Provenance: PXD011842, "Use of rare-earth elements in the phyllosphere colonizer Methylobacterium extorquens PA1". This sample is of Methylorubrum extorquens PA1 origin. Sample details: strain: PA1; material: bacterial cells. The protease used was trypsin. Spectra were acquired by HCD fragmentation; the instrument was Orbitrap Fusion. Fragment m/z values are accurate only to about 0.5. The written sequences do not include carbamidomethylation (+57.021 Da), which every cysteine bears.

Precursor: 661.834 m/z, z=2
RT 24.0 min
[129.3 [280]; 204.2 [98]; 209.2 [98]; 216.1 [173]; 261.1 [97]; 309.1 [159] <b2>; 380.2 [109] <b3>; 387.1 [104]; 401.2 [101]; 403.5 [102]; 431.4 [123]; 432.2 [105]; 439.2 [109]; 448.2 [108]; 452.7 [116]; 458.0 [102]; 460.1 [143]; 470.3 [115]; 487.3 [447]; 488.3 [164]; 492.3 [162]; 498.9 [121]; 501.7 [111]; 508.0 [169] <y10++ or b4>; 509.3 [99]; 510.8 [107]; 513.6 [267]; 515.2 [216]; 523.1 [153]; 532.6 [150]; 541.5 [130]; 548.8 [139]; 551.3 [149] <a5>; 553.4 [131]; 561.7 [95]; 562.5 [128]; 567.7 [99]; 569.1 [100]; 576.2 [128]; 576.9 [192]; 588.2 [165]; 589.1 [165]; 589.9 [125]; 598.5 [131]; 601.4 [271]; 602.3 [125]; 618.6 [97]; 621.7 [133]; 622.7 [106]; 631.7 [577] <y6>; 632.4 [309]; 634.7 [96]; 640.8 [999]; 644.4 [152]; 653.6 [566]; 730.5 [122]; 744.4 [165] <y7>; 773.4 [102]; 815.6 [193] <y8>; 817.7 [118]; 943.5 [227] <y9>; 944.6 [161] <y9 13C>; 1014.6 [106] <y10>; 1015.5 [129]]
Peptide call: [+43.0058]-QHAQALANAEAR 90%
Calculated mass: 1321.6487 Da
Matched intensity: 18%
Cleavages seen: 5 of 11
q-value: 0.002
Observed mass: 1321.653 Da
Order not fixed by the main ion series: Q1-H2, A7-R12